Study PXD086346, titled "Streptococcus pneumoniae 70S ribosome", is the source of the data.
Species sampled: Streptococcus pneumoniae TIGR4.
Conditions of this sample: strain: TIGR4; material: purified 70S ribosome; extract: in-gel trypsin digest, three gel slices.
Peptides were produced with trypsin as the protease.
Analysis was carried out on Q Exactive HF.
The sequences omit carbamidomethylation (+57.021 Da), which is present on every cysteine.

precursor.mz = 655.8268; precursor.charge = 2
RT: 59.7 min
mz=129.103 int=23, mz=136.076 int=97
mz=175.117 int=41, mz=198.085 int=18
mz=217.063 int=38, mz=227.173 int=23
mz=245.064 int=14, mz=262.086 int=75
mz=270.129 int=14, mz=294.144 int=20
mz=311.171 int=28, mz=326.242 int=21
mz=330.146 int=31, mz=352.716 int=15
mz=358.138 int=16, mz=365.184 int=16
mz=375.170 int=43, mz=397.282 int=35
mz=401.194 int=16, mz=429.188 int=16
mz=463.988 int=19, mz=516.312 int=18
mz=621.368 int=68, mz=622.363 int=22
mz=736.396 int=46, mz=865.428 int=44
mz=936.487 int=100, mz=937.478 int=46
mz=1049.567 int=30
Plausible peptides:
1. M(+15.99)NIAEDALVYR (99%)
Modified residues: oxidation on M1; Chemical formula: C56H91N15O19S; Theoretical neutral mass: 1309.6336 Da; Precursor error: +4.1 ppm; Explained intensity: 63%; Bond coverage: 6 of 10; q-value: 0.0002; Observed mass: 1309.639 Da; Order taken from the database: M1-N2, A7-Y10
Peak identities:
ion	m/z
y(8)	936.487
Y immonium	136.076
b(2)	262.086
y(5)	621.368
y(6)	736.396
y(7)	865.428
b(3)	375.170
y(1)	175.117
y(9)	1049.567
b(3)-CH4SO	311.171
b(2)-CH4SO	198.085
b(4)-NH3	429.188
b(3)-NH3	358.138